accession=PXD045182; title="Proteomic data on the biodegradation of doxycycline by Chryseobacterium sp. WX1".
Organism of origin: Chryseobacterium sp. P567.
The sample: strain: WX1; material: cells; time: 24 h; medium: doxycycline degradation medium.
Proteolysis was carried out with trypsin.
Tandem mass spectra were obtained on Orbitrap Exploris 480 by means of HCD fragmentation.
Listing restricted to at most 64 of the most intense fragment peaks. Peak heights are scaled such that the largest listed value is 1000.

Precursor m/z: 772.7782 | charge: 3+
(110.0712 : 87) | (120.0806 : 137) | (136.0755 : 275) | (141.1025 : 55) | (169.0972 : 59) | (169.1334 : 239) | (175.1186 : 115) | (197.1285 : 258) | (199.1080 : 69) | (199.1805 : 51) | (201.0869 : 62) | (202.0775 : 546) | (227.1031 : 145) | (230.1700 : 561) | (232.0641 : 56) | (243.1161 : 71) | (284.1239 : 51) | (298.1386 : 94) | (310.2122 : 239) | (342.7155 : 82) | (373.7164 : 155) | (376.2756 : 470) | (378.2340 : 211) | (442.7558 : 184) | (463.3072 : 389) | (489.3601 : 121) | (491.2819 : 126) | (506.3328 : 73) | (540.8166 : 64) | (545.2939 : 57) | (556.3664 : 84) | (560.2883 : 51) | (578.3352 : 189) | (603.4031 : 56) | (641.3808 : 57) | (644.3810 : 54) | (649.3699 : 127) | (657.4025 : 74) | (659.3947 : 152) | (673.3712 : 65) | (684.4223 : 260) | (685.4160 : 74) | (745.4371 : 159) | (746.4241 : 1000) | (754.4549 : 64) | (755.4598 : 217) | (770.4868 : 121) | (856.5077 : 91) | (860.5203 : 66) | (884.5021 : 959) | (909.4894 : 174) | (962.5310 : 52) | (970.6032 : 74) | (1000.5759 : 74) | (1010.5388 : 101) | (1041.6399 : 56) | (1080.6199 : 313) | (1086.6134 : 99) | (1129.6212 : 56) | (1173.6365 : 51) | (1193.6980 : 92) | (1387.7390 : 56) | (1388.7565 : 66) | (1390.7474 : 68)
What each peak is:
376.28 → y1
463.31 → y2
578.34 → y3
649.37 → y4
746.42 → y5
373.72 → y5²⁺
909.49 → y6
1010.54 → y7
556.37 → b3
684.42 → b4
755.46 → b5
884.50 → b6
1080.62 → b8
1193.70 → b9
856.51 → a6
141.10 → internal PA-CO
169.10 → internal PA
169.13 → internal PV-CO
197.13 → internal PV
199.11 → internal EP-CO
201.09 → internal AE
227.10 → internal EP
284.12 → internal PAN[+0.9840]
298.14 → internal AEP
310.21 → internal PVL
136.08 → imm Y
230.17 → intact tag
Sequences that fit:
#1 [+229.1629]-VNLQAEPVLLTYPAN[+0.9840]SK[+229.1629] - 99%
Modified residues: a TMT 6/10/11-plex tag on the N-terminus, deamidation on N15 and a TMT 6/10/11-plex tag on K17 | Molecular formula: C100[13C]8H176N22[15N]2O31 | Calculated monoisotopic mass: 2315.3142 Da | Precursor mass error: -0.6 ppm | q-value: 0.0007 | Order not shown by the fragments: V1-L3, P7-V8